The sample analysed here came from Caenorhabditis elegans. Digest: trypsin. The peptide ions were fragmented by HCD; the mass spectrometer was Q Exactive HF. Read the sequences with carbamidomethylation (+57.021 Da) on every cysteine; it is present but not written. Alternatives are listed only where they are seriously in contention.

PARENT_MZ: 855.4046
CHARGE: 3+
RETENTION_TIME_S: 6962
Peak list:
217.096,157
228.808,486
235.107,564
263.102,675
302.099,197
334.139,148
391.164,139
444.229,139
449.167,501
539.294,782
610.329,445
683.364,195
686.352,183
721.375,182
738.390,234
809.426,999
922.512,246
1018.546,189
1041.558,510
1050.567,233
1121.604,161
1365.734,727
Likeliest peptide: FDADFGATSTADPFAQIAQAPAHSK (0.90)
Mods: none; Formula: C114H166N30O38; Theoretical neutral mass: 2563.1979 Da; Error: -2.3 ppm; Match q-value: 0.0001; Stretches of unproven order: F1-D2, F5-D12, P13-F14, P21-K25
Labelled peaks: y5 539.294 | y6 610.329 | y7 738.390 | y8 809.426 | y9 922.512 | y10 1050.567 | y11 1121.604 | y13 1365.734 | y13^2 683.364 | b2 263.102 | b3 334.139 | b4 449.167 | a2 235.107 | int. DAD 302.099